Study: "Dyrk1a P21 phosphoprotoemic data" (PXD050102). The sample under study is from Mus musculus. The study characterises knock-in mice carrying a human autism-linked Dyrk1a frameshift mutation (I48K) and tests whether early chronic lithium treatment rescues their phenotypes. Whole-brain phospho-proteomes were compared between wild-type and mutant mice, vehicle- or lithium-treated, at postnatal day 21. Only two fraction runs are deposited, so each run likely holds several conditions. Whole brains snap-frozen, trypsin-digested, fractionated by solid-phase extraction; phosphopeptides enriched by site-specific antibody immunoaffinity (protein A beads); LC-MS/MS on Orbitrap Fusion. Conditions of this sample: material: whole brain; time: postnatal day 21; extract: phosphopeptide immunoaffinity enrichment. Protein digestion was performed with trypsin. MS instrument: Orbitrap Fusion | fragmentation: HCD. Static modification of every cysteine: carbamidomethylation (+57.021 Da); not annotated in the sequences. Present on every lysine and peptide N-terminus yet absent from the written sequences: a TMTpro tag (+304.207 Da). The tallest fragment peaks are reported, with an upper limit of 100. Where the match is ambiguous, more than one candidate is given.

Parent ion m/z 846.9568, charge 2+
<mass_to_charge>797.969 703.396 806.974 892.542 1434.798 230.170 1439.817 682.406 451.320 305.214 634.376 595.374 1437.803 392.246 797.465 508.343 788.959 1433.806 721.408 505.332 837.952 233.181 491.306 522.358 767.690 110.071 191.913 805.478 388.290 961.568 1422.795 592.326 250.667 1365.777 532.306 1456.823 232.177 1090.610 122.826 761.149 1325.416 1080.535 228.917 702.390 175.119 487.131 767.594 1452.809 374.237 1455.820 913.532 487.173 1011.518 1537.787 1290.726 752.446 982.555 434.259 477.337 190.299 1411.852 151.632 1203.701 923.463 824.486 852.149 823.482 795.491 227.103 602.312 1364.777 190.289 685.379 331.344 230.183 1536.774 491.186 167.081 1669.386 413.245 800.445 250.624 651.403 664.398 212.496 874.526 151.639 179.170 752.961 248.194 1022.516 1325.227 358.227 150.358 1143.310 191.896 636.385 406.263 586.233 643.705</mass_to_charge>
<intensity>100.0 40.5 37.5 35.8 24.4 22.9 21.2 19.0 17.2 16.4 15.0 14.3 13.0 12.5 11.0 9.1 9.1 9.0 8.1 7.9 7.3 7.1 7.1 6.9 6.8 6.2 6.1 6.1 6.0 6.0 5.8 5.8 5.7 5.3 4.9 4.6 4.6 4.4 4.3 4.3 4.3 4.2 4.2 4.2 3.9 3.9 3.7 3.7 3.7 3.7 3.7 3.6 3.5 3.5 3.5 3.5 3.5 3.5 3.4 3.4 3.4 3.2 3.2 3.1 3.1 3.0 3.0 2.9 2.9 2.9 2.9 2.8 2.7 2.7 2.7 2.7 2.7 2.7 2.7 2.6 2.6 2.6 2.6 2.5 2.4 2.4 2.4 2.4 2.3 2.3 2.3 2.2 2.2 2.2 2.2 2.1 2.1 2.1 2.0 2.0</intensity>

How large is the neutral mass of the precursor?
1691.899 Da, calculated as (m/z − 1.00728) × 2.

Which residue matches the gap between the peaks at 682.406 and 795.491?
Gap of 113.085 observed, consistent with residue mass 113.084 for leucine or isoleucine (L/I).

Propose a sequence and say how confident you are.
SLES[Phospho]PLSSGK
Probability: 99%
Close rivals: none close

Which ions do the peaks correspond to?
y1 at 451.320; y2 at 508.343; y3 at 595.374; y4 at 682.406; y5 at 795.491; y6 at 892.542; b1 at 392.246; b2 at 505.332; b3 at 634.376; b6 at 1011.518; y4-H2O at 664.398; y6-H2O at 874.526; y7-H3PO4 at 961.568; y8-H3PO4 at 1090.610; y9-H3PO4 at 1203.701; b4-H3PO4 at 703.396; b5-H3PO4 at 800.445; b6-H3PO4 at 913.532; b7-H2O at 1080.535; a2 at 477.337; prec-H3PO4++ at 797.969; prec-H2O++ at 837.952; cleaved tag at 305.214

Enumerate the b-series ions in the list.
b1, b2, b3 and b6.